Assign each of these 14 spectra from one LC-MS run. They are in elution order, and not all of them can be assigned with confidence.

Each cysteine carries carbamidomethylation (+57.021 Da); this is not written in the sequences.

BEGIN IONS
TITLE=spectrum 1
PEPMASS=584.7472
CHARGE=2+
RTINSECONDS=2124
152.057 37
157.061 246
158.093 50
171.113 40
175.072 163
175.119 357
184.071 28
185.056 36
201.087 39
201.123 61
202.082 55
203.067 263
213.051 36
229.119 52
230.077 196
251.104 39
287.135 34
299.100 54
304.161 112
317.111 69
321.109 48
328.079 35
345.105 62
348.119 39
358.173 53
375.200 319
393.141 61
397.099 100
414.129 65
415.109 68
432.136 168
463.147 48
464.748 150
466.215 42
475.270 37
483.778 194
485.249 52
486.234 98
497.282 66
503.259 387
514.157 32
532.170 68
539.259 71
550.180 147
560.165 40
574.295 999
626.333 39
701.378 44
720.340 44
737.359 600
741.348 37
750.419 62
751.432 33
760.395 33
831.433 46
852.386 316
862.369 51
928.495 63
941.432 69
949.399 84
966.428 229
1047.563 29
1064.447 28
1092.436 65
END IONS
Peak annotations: 175.119 [y1 +R], 304.161 [y2 +E], 375.200 [y3 +A], 503.259 [y4 +Q], 574.295 [y5 +A], 737.359 [y6 +Y], 852.386 [y7 +D], 966.428 [y8 +N], 203.067 [b2 +SD], 317.111 [b3 +N], 432.136 [b4 +D], 158.093 [y1-NH3], 287.135 [y2-NH3], 358.173 [y3-NH3], 485.249 [y4-H2O], 486.234 [y4-NH3], 949.399 [y8-NH3], 185.056 [b2-H2O], 299.100 [b3-H2O], 414.129 [b4-H2O], 415.109 [b4-NH3], 175.072 [a2], 201.087 [internal AE], 202.082 [internal DN-CO], 230.077 [internal DN], 345.105 [internal DND], 393.141 [internal NDY]
Peptide candidates:
#1 SDNDYAQAER, confident
PTMs: none

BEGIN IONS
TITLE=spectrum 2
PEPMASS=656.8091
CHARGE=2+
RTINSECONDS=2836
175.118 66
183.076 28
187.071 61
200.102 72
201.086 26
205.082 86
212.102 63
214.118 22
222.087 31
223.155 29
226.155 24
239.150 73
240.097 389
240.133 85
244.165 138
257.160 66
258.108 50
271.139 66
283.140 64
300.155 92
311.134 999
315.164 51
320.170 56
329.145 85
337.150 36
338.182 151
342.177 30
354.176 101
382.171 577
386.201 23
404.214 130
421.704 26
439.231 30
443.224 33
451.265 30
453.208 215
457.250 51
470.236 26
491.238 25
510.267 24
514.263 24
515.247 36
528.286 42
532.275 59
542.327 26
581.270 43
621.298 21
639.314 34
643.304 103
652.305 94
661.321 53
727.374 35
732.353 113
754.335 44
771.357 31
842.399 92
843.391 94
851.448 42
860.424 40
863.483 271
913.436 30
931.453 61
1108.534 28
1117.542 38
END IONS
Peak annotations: 205.082 [y2 +DA], 404.214 [y4 +KA], 532.275 [y5 +Q], 661.321 [y6 +E], 732.353 [y7 +A], 860.424 [y8 +Q], 931.453 [y9 +A], 240.097 [b2 +[Gln->pyro-Glu]-QQ], 311.134 [b3 +A], 382.171 [b4 +A], 453.208 [b5 +A], 581.270 [b6 +Q], 652.305 [b7 +A], 1108.534 [b11], 187.071 [y2-H2O], 258.108 [y3-H2O], 386.201 [y4-H2O], 514.263 [y5-H2O], 515.247 [y5-NH3], 643.304 [y6-H2O], 842.399 [y8-H2O], 843.391 [y8-NH3], 421.704 [y8-H2O++], 913.436 [y9-H2O], 222.087 [b2-H2O], 212.102 [a2], 283.140 [a3], 354.176 [a4], 183.076 [internal AE-H2O], 200.102 [internal QA], 201.086 [internal AE], 214.118 [internal AAA], 257.160 [internal QK], 271.139 [internal QAA], 315.164 [internal KAD], 329.145 [internal QAE], 342.177 [internal QAAA], 443.224 [internal QKAD]
Peptide candidates:
#1 [Gln->pyro-Glu]-QQAAAQAEQKADA, confident
PTMs: cyclisation to pyroglutamate on the N-terminus

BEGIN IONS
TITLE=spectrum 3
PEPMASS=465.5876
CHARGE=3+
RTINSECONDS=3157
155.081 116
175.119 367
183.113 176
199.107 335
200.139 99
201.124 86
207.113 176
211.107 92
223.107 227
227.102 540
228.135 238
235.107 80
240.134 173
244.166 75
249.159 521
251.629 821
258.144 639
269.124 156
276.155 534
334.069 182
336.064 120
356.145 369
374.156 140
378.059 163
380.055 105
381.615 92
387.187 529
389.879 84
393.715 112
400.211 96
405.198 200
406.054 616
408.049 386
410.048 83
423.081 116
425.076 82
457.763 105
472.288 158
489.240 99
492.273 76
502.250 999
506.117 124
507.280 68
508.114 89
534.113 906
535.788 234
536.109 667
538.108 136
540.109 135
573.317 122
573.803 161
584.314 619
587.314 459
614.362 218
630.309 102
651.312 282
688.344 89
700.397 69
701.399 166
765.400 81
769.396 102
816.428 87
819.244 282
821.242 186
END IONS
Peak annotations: 175.119 [y1 +R], 393.715 [y7++], 507.280 [y9++ +NI], 535.788 [y10++ +G], 584.314 [y11++ +P], 389.879 [y11+++], 228.135 [b2 +IN], 769.396 [y7-NH3], 211.107 [b2-NH3], 200.139 [a2]
Peptide candidates:
#1 INPGNIGSPDRVR, fairly confident
PTMs: none

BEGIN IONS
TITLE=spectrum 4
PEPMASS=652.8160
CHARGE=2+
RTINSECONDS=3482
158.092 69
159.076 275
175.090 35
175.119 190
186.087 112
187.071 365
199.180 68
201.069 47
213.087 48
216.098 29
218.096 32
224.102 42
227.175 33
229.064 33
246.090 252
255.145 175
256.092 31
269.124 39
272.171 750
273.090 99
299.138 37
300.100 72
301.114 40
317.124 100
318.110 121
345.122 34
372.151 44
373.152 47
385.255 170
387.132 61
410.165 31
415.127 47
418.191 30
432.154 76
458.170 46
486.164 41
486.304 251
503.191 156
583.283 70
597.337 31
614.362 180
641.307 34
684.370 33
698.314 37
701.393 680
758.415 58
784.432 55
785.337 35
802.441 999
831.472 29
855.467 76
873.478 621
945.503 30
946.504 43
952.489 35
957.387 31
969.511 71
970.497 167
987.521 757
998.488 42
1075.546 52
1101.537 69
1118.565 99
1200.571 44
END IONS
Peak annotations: 175.119 [y1 +R], 272.171 [y2 +P], 385.255 [y3 +L], 486.304 [y4 +T], 614.362 [y5 +Q], 701.393 [y6 +S], 802.441 [y7 +T], 873.478 [y8 +A], 987.521 [y9 +N], 1118.565 [y10 +M], 187.071 [b2 +DA], 318.110 [b3 +M], 432.154 [b4 +N], 503.191 [b5 +A], 158.092 [y1-NH3], 255.145 [y2-NH3], 597.337 [y5-NH3], 684.370 [y6-NH3], 784.432 [y7-H2O], 855.467 [y8-H2O], 969.511 [y9-H2O], 970.497 [y9-NH3], 1101.537 [y10-NH3], 300.100 [b3-H2O], 415.127 [b4-NH3], 486.164 [b5-NH3], 159.076 [a2], 186.087 [internal NA], 216.098 [internal SQ], 218.096 [internal MN-CO], 246.090 [internal MN], 418.191 [internal TSQT]
Peptide candidates:
#1 DAMNATSQTLPR, confident
PTMs: none

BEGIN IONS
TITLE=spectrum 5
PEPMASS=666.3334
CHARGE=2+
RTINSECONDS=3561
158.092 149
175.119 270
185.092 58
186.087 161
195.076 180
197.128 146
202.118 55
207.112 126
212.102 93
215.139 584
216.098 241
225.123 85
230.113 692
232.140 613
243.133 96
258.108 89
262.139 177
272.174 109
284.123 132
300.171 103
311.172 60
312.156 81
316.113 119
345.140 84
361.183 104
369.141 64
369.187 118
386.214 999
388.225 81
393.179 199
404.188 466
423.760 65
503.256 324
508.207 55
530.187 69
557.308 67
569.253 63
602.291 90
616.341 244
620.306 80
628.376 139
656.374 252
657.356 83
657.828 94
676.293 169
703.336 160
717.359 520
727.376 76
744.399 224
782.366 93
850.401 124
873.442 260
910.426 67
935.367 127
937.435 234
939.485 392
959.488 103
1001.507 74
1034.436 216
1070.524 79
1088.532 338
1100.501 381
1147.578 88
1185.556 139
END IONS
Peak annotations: 262.139 [y2 +DK], 393.179 [y3 +M], 508.207 [y4 +D], 676.293 [y6 +PA], 557.308 [b5], 656.374 [b6 +V], 939.485 [b9 +PAD], 1070.524 [b10 +M], 1185.556 [b11 +D], 628.376 [a6], 657.828 [precursor-NH3++]
Peptide candidates:
#1 RAEISVPADMDK, fairly confident
PTMs: none
Apparently also in the isolation window: EISQEQLVGDGR (2+, m/z 665.83): 175.119 [y1], 232.140 [y2], 243.133 [b2], 404.188 [y4], 503.256 [y5], 616.341 [y6], 744.399 [y7], 873.442 [y8], 1088.532 [y10]

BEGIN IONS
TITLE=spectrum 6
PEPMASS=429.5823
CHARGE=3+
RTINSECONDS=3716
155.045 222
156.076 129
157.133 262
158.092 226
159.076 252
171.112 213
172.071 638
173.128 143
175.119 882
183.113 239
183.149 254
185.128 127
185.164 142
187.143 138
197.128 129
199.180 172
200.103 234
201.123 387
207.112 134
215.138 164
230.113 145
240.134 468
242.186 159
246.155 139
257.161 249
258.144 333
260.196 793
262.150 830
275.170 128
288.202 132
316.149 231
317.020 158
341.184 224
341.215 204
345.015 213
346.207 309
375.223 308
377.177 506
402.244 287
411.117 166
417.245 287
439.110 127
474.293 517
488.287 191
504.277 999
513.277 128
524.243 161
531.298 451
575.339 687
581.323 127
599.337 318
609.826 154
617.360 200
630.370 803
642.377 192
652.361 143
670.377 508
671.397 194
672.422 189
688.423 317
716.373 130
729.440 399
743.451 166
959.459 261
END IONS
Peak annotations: 275.170 [y2 +QK], 346.207 [y3 +A], 417.245 [y4 +A], 504.277 [y5 +S], 617.360 [y6 +L], 242.186 [b2 +KL], 599.337 [b5 +VEE], 670.377 [b6 +A], 257.161 [y2-H2O], 258.144 [y2-NH3], 581.323 [b5-H2O], 652.361 [b6-H2O], 642.377 [a6]
Peptide candidates:
#1 KLVEEALSAAQK, confident
PTMs: none

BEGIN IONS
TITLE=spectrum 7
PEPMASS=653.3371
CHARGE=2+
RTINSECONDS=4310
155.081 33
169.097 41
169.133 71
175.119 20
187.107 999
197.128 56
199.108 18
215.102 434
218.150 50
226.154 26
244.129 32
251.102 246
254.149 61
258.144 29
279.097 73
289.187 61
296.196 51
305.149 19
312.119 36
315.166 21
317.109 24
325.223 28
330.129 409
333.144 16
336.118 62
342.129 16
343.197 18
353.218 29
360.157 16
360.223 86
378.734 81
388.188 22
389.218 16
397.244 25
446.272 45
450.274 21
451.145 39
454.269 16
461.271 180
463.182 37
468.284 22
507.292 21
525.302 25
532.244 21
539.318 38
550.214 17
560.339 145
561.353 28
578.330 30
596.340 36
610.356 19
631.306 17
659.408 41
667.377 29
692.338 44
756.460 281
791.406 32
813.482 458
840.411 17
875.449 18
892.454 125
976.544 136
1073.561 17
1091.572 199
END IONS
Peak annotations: 218.150 [y2 +AK], 289.187 [y3 +A], 360.223 [y4 +A], 461.271 [y5 +T], 560.339 [y6 +V], 659.408 [y7 +V], 756.460 [y8 +P], 378.734 [y8++], 813.482 [y9 +G], 976.544 [y10 +Y], 1091.572 [y11 +D], 215.102 [b2 +DV], 330.129 [b3 +D], 550.214 [b5 +YG], 343.197 [y4-NH3], 1073.561 [y11-H2O], 312.119 [b3-H2O], 187.107 [a2], 155.081 [internal GP], 169.133 [internal PV-CO], 197.128 [internal PV], 244.129 [internal TAA], 251.102 [internal DY-CO], 254.149 [internal GPV], 279.097 [internal DY], 296.196 [internal PVV], 315.166 [internal TAAA], 336.118 [internal DYG], 353.218 [internal GPVV], 397.244 [internal PVVT], 468.284 [internal PVVTA], 539.318 [internal PVVTAA]
Peptide candidates:
#1 DVDYGPVVTAAAK, confident
PTMs: none

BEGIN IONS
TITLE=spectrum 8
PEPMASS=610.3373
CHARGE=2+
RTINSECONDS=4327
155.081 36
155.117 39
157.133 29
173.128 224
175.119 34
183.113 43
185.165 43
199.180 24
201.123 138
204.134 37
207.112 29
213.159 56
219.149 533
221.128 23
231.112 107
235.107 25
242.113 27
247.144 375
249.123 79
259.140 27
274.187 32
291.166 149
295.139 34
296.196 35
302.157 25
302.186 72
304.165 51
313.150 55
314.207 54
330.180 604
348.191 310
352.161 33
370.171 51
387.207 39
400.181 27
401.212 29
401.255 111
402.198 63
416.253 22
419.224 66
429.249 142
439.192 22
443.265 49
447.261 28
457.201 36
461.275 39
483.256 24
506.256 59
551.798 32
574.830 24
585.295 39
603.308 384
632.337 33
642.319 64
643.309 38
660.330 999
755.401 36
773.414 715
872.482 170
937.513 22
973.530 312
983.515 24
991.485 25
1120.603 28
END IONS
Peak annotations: 204.134 [y2 +GK], 291.166 [y3 +S], 419.224 [y4 +Q], 506.256 [y5 +S], 603.308 [y6 +P], 302.157 [y6++], 660.330 [y7 +G], 773.414 [y8 +L], 387.207 [y8++], 872.482 [y9 +V], 973.530 [y10 +T], 1120.603 [y11 +F], 247.144 [b2 +VF], 348.191 [b3 +T], 447.261 [b4 +V], 401.212 [y4-H2O], 402.198 [y4-NH3], 585.295 [y6-H2O], 642.319 [y7-H2O], 643.309 [y7-NH3], 755.401 [y8-H2O], 551.798 [y11-H2O++], 330.180 [b3-H2O], 429.249 [b4-H2O], 219.149 [a2], 155.081 [internal GP], 173.128 [internal TV-CO], 183.113 [internal TV-H2O], 185.165 [internal VL-CO], 201.123 [internal TV], 213.159 [internal VL], 221.128 [internal FT-CO], 231.112 [internal FT-H2O], 242.113 [internal GPS], 249.123 [internal FT], 295.139 [internal PSQ-H2O], 296.196 [internal TVL-H2O], 313.150 [internal PSQ], 314.207 [internal TVL], 370.171 [internal GPSQ], 400.181 [internal PSQS], 457.201 [internal PSQSG], 461.275 [internal FTVL]
Peptide candidates:
#1 VFTVLGPSQSGK, confident
PTMs: none

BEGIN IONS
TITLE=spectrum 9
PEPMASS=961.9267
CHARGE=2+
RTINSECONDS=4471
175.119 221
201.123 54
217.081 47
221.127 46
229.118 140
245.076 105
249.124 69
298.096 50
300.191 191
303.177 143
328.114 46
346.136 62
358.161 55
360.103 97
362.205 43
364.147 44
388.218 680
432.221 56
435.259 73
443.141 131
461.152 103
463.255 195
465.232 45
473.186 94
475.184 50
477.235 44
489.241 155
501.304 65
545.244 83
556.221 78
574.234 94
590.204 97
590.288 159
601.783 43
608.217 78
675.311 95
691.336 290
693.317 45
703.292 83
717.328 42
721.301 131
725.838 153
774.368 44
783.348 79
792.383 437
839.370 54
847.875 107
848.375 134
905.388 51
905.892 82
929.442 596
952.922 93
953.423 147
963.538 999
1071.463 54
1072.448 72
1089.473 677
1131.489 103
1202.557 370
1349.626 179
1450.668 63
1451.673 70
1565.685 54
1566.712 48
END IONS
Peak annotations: 175.119 [y1 +R], 432.221 [y4 +GAE], 489.241 [y5 +G], 590.288 [y6 +T], 691.336 [y7 +T], 792.383 [y8 +T], 929.442 [y9 +H], 1089.473 [y10 +C], 545.244 [y10++], 1202.557 [y11 +L], 601.783 [y11++], 1349.626 [y12 +F], 675.311 [y12++], 1450.668 [y13 +T], 725.838 [y13++], 1565.685 [y14 +D], 783.348 [y14++], 847.875 [y15++ +E], 905.388 [y16++ +D], 229.118 [b2 +ID], 358.161 [b3 +E], 473.186 [b4 +D], 574.234 [b5 +T], 721.301 [b6 +F], 774.368 [y8-H2O], 1071.463 [y10-H2O], 1072.448 [y10-NH3], 717.328 [y13-NH3++], 556.221 [b5-H2O], 703.292 [b6-H2O], 201.123 [a2], 952.922 [precursor-H2O++], 953.423 [precursor-NH3++], 217.081 [internal DT], 221.127 [internal TF-CO], 245.076 [internal DE], 249.124 [internal TF], 298.096 [internal CH], 346.136 [internal DTF-H2O], 360.103 [internal DED], 362.205 [internal TFL], 364.147 [internal DTF], 461.152 [internal DEDT], 477.235 [internal DTFL], 848.375 [y15++ 13C], 905.892 [y16++ 13C], 1451.673 [y13 13C]
Peptide candidates:
#1 IDEDTFLCHTTTGGAER, confident
PTMs: only the fixed ones

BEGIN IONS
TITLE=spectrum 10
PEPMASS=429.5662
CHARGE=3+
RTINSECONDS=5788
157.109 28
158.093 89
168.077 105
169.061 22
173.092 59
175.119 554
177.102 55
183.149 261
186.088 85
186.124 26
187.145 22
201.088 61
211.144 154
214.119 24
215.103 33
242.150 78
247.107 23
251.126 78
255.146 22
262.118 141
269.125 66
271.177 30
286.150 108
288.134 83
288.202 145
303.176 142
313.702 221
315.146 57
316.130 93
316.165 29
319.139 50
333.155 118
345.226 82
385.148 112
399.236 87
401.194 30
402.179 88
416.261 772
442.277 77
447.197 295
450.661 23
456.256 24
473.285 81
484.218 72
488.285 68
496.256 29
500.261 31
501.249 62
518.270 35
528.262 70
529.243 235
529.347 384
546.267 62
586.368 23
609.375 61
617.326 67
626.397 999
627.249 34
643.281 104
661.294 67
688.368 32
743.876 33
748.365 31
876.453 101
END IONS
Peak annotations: 175.119 [y1 +R], 303.176 [y2 +Q], 416.261 [y3 +L], 529.347 [y4 +L], 626.397 [y5 +P], 313.702 [y5++], 186.088 [b2 +QG], 333.155 [b3 +F], 447.197 [b4 +N], 546.267 [b5 +V], 661.294 [b6 +D], 157.109 [y1-H2O], 286.150 [y2-NH3], 399.236 [y3-NH3], 609.375 [y5-NH3], 168.077 [b2-H2O], 169.061 [b2-NH3], 315.146 [b3-H2O], 316.130 [b3-NH3], 529.243 [b5-NH3], 643.281 [b6-H2O], 158.093 [a2], 518.270 [a5], 183.149 [internal PL-CO], 186.124 [internal NV-CO], 211.144 [internal PL], 214.119 [internal NV], 215.103 [internal VD], 242.150 [internal LQ], 262.118 [internal FN], 319.139 [internal GFN]
Peptide candidates:
#1 QGFNVDPLLQR, confident
PTMs: none

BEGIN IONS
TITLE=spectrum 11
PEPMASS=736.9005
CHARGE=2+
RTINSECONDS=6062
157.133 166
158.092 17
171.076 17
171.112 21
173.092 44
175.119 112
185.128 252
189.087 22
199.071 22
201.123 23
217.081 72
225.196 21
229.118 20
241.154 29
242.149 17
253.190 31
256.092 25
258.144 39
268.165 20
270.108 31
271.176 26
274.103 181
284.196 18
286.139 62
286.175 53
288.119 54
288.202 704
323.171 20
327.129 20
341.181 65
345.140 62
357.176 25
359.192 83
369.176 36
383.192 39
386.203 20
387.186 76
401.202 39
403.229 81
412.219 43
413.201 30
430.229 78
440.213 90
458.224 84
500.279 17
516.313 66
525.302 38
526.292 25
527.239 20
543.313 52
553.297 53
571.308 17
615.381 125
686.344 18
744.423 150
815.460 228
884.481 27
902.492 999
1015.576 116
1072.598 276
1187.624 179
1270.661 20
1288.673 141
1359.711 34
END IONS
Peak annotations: 175.119 [y1 +R], 288.202 [y2 +L], 403.229 [y3 +D], 516.313 [y4 +I], 615.381 [y5 +V], 744.423 [y6 +E], 815.460 [y7 +A], 902.492 [y8 +S], 1015.576 [y9 +I], 1072.598 [y10 +G], 1187.624 [y11 +D], 1288.673 [y12 +T], 1359.711 [y13 +A], 185.128 [b2 +LA], 286.175 [b3 +T], 401.202 [b4 +D], 458.224 [b5 +G], 571.308 [b6 +I], 158.092 [y1-NH3], 271.176 [y2-NH3], 386.203 [y3-NH3], 884.481 [y8-H2O], 1270.661 [y12-H2O], 268.165 [b3-H2O], 383.192 [b4-H2O], 440.213 [b5-H2O], 553.297 [b6-H2O], 157.133 [a2], 430.229 [a5], 543.313 [a6], 171.112 [internal GI], 173.092 [internal AT], 189.087 [internal TD-CO], 199.071 [internal TD-H2O], 201.123 [internal IS], 217.081 [internal TD], 229.118 [internal EV], 256.092 [internal TDG-H2O], 258.144 [internal GIS], 270.108 [internal ATD-H2O], 274.103 [internal TDG], 286.139 [internal DGI], 288.119 [internal ATD], 345.140 [internal ATDG], 387.186 [internal TDGI]
Peptide candidates:
#1 LATDGISAEVIDLR, confident
PTMs: none

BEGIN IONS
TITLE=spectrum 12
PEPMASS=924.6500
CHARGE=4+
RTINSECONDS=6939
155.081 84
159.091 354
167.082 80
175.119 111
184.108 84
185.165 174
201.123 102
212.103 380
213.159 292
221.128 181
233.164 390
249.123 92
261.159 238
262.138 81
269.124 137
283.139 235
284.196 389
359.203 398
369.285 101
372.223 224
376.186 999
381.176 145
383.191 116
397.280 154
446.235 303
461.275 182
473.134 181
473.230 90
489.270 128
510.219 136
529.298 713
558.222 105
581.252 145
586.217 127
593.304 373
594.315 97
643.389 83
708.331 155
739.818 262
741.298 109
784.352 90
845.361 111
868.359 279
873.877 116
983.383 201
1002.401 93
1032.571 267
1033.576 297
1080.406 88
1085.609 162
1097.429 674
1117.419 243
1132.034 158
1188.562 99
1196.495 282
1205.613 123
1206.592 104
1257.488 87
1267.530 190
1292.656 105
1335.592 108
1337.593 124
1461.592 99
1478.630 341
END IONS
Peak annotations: 175.119 [y1 +R], 359.203 [y3 +PS], 446.235 [y4 +S], 593.304 [y5 +F], 708.331 [y6 +D], 868.359 [y7 +C], 983.383 [y8 +D], 1097.429 [y9 +N], 1196.495 [y10 +V], 1267.530 [y11 +A], 1478.630 [y13 +PN], 739.818 [y13++], 845.361 [y15++ +PN], 873.877 [y16++ +G], 261.159 [b2 +FI], 376.186 [b3 +D], 489.270 [b4 +L], 1080.406 [y9-NH3], 1461.592 [y13-NH3], 233.164 [a2], 461.275 [a4], 155.081 [internal PG], 184.108 [internal PN-CO], 212.103 [internal PN], 269.124 [internal GPN], 283.139 [internal PNA], 381.176 [internal PPGE], 510.219 [internal PPGEE], 581.252 [internal PPGEEA], 159.091 [imm W]
Peptide candidates:
#1 FIDLPPGEEACFNDASWGPNPNAVNDCDFSPSR, confident
PTMs: only the fixed ones

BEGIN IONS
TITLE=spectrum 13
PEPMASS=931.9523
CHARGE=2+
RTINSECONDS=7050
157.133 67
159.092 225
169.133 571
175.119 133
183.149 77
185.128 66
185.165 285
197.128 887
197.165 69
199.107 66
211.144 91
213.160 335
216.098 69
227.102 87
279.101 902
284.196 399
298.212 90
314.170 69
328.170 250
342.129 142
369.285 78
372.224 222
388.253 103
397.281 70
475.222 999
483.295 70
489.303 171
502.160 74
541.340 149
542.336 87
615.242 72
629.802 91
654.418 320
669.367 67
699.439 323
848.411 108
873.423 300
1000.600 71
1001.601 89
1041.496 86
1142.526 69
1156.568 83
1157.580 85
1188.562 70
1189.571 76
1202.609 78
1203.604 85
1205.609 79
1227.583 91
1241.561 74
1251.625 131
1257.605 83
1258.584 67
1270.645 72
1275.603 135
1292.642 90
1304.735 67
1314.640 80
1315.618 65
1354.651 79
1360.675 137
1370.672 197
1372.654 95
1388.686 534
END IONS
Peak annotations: 279.101 [y2 +ME], 475.222 [y4 +PV], 669.367 [b6], 1041.496 [b10], 1188.562 [b11 +F], 1275.603 [b12 +S], 1388.686 [b13 +I], 1257.605 [b12-H2O], 1258.584 [b12-NH3], 629.802 [b12-NH3++], 1370.672 [b13-H2O], 328.170 [internal PVM], 483.295 [internal PSGIK], 159.092 [imm W], 1189.571 [b11 13C]
Peptide candidates:
#1 WPSGIKEGGEFSIPVME, fairly confident
PTMs: none

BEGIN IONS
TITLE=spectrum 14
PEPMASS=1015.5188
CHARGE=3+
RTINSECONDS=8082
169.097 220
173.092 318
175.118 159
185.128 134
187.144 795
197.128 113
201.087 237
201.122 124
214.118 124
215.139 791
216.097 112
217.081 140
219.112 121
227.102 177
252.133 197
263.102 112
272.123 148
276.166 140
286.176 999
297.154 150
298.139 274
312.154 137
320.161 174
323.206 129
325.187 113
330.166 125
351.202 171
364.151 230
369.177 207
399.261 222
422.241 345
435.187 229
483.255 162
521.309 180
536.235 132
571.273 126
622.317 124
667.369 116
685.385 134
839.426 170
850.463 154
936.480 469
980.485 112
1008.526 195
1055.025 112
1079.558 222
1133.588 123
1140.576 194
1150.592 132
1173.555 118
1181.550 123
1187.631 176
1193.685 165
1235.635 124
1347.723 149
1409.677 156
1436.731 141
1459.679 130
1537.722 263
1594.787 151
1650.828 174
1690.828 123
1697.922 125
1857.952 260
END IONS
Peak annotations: 1187.631 [y12], 1079.558 [y21++], 215.139 [b2 +TI], 286.176 [b3 +A], 399.261 [b4 +L], 685.385 [b7 +SQA], 1857.952 [b18], 1055.025 [b21++ +PPG], 173.092 [y2-H2O], 320.161 [y3-H2O], 435.187 [y4-H2O], 536.235 [y5-H2O], 197.128 [b2-H2O], 667.369 [b7-H2O], 187.144 [a2], 252.133 [internal PPG], 312.154 [internal ITD-H2O], 325.187 [internal PGVA], 330.166 [internal ITD], 351.202 [internal PPGV], 364.151 [internal TDF], 422.241 [internal PPGVA], 521.309 [internal PPGVAV]
Peptide candidates:
#1 TIALSQASDELAAFDRPAPPGVAVITDFAT, tentative

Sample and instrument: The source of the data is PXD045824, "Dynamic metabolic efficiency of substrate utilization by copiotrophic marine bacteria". Species in the dataset: Alteromonas macleodii and Ruegeria pomeroyi DSS-3. The sample: strain: DSS-3; material: cells; medium: acetate. Digestion of the proteins employed trypsin. Recorded on Orbitrap Fusion.